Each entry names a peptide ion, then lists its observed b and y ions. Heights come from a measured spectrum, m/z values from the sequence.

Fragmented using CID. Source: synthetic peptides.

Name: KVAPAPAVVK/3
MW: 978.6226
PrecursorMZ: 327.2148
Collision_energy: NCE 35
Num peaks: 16
198.634 8 b4++
234.152 14 b5++
246.181 1 y2
257.173 100 y5++
282.679 8 b6++
299.208 6 b3
318.197 5 b7++
341.218 1 y7++
345.250 5 y3
367.732 2 b8++
376.737 1 y8++
396.261 20 b4
416.287 8 y4
417.266 3 b9++
467.298 36 b5
513.340 34 y5

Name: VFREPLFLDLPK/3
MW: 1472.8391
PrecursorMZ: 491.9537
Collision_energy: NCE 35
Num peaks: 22
244.166 6 y2
247.144 4 b2
293.184 11 y5++
315.174 14 b5++
366.718 66 y6++
371.716 89 b6++
403.245 3 b3
423.260 1 y7++
445.250 41 b7++
472.277 50 y4
501.792 10 b8++
532.288 6 b4
559.306 14 b9++
585.361 79 y5
614.358 34 y10++
615.848 9 b10++
629.341 11 b5
687.893 31 y11++
732.429 100 y6
742.425 48 b6
845.513 2 y7
889.493 11 b7

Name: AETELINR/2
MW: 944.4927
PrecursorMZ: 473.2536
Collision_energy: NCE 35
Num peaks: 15
175.119 5 y1
201.087 40 b2
258.169 2 y4++
289.162 33 y2
302.135 12 b3
373.214 50 y6++
402.246 55 y3
431.177 13 b4
437.735 8 y7++
515.330 31 y4
544.261 27 b5
644.373 23 y5
657.345 22 b6
745.420 100 y6
771.388 4 b7

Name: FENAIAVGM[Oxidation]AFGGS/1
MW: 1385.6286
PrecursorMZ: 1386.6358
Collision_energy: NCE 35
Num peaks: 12
585.234 2 y6
642.255 2 y7
741.324 3 y8
745.388 2 b7
802.409 6 b8
812.361 2 y9
925.445 1 y10
949.445 7 b9
1020.482 17 b10
1167.550 31 b11
1224.572 11 b12
1281.593 100 b13

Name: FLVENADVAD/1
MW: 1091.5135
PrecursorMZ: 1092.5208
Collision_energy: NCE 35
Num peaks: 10
489.271 2 b4
603.314 4 b5
604.257 4 y6
674.351 9 b6
733.300 6 y7
789.378 26 b7
832.368 6 y8
888.446 100 b8
945.452 8 y9
959.483 71 b9

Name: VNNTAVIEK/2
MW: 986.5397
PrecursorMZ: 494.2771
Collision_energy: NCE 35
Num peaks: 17
147.113 2 y1
214.119 37 b2
276.155 12 y2
328.162 9 b3
387.721 2 y7++
389.239 30 y3
429.209 14 b4
444.743 11 y8++
488.308 15 y4
500.246 2 b5
559.345 43 y5
599.315 9 b6
660.393 35 y6
712.399 5 b7
774.436 100 y7
841.441 5 b8
888.479 21 y8

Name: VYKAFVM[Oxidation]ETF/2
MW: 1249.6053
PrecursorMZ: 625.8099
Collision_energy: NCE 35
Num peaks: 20
263.139 6 b2
267.134 9 y2
391.234 6 b3
396.177 4 y3
428.225 2 b7++
462.271 9 b4
492.747 8 b8++
494.744 2 y8++
543.212 100 y4
576.276 4 y9++
609.340 25 b5
642.280 11 y5
708.408 44 b6
789.349 7 y6
855.443 20 b7
860.386 20 y7
984.486 15 b8
988.481 17 y8
1085.534 13 b9
1151.544 1 y9

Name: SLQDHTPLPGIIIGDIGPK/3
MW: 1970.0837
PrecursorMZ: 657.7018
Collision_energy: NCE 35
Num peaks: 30
244.166 2 y2
301.187 4 y3
406.747 5 y8++
414.271 5 y4
446.730 1 b8++
463.289 1 y9++
495.256 3 b9++
523.767 5 b10++
529.298 13 y5
540.327 27 y11++
580.309 60 b11++
581.268 11 b5
586.320 76 y6
636.851 100 b12++
645.395 1 y13++
682.315 1 b6
693.393 62 b13++
699.404 47 y7
721.904 15 b14++
779.368 4 b7
812.488 26 y8
835.959 12 b16++
864.470 10 b17++
892.452 24 b8
925.572 1 y9
982.593 3 y10
1046.526 2 b10
1079.646 3 y11
1159.611 7 b11
1272.695 1 b12